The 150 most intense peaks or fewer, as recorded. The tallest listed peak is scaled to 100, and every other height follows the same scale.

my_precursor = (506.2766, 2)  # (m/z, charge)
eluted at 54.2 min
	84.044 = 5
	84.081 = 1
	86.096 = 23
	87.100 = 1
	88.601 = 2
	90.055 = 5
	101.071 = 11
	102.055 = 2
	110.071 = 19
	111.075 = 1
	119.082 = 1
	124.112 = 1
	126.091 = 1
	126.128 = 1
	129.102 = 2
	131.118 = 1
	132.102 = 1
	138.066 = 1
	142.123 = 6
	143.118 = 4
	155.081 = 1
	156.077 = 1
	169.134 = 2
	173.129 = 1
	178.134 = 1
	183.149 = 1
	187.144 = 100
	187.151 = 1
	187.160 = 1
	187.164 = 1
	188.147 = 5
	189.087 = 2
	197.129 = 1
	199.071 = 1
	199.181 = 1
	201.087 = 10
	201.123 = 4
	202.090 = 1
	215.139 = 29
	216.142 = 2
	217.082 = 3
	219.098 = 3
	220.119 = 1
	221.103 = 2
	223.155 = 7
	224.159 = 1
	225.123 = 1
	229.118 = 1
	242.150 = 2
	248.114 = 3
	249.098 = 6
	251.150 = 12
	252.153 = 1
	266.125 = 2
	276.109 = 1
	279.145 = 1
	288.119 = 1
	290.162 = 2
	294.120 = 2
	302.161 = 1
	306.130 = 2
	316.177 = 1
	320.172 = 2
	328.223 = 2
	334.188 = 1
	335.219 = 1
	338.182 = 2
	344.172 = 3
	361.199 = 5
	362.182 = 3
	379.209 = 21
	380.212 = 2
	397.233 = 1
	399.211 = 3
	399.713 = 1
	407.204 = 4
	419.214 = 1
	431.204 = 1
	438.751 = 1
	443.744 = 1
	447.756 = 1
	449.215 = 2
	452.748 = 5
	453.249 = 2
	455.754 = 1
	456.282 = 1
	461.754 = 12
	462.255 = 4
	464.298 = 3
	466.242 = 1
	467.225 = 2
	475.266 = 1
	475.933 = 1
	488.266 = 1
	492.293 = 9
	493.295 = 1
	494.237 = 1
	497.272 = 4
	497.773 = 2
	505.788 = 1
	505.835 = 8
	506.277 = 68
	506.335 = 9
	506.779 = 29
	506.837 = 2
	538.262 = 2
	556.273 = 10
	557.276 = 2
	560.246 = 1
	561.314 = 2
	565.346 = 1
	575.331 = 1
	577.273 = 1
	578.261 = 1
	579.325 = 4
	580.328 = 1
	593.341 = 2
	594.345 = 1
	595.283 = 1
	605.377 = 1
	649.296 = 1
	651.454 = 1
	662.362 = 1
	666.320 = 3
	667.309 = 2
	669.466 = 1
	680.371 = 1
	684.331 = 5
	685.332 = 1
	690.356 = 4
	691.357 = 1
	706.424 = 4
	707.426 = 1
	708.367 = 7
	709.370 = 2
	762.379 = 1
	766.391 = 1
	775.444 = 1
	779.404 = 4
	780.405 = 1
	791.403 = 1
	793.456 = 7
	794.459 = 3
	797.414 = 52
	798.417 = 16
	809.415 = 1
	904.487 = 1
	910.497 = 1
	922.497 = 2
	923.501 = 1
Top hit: TILQHLSEA - 0.99
Modified residues: none; Chemical formula: C44H74N12O15; Theoretical neutral mass: 1010.5397 Da; Mass error: -1.0 ppm; Share of listed intensity explained: 80%; Cleavages seen: 8 of 8; Protein's organism: Homo sapiens; Precursor neutral mass: 1010.539 Da; Order not fixed by the main ion series: none
Fragment matches:
- Imm-E-H2O, 84.044
- Imm-L/I, 86.096
- Imm-L/I M+1, 87.100
- y1+, 90.055
- Imm-Q, 101.071
- Imm-E, 102.055
- Imm-H, 110.071
- Imm-H M+1, 111.075
- LS-CO internal, 173.129
- a2+, 187.144
- SE-CO internal, 189.087
- b2-H2O+, 197.129
- SE-H2O internal, 199.071
- y2-H2O+, 201.087
- LS internal, 201.123
- y2-H2O+ M+1, 202.090
- b2+, 215.139
- b2+ M+1, 216.142
- SE internal, 217.082
- y2+, 219.098
- HL-CO internal, 223.155
- HL-CO internal M+1, 224.159
- LQ internal, 242.150
- HL internal, 251.150
- HL internal M+1, 252.153
- QH internal, 266.125
- y3-H2O+, 288.119
- y3+, 306.130
- HLS-H2O internal, 320.172
- b3+, 328.223
- HLS internal, 338.182
- LQH internal, 379.209
- LQH internal M+1, 380.212
- b7++, 397.233
- y7++, 399.211
- y7++ M+1, 399.713
- y4+, 419.214
- b8-H2O++, 452.748
- b8-H2O++ M+1, 453.249
- y8++, 455.754
- b4+, 456.282
- b8++, 461.754
- b8++ M+1, 462.255
- QHLS internal, 466.242
- HLSE internal, 467.225
- ILQH internal, 492.293
- ILQH internal M+1, 493.295
- prec-H2O++, 497.272
- prec-H2O++ M+1, 497.773
- prec++, 506.277
- prec++ M+1, 506.779
- y5-H2O+, 538.262
- y5+, 556.273
- y5+ M+1, 557.276
- a5+, 565.346
- b5-H2O+, 575.331
- b5+, 593.341
- b5+ M+1, 594.345
- y6-H2O+, 666.320
- y6-NH3+, 667.309
- y6+, 684.331
- y6+ M+1, 685.332
- b6+, 706.424
- b6+ M+1, 707.426
- b7-H2O+, 775.444
- y7-H2O+, 779.404
- y7-H2O+ M+1, 780.405
- b7+, 793.456
- b7+ M+1, 794.459
- y7+, 797.414
- y7+ M+1, 798.417
- b8-H2O+, 904.487
- y8+, 910.497
- b8+, 922.497
- b8+ M+1, 923.501

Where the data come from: The sample is from Homo sapiens. Sample conditions: run type: fraction series; strain: SK-N-MC expressing HLA-A*02:01; material: cells; health: Ewing sarcoma; treatment: interferon gamma; dose: 100 IU/mL; time: 24 h; extract: HLA class I peptides (bb7.2 immunoprecipitation); fraction: 10. No protease was used to prepare these peptides. MS/MS on Orbitrap Fusion, fragmentation by HCD.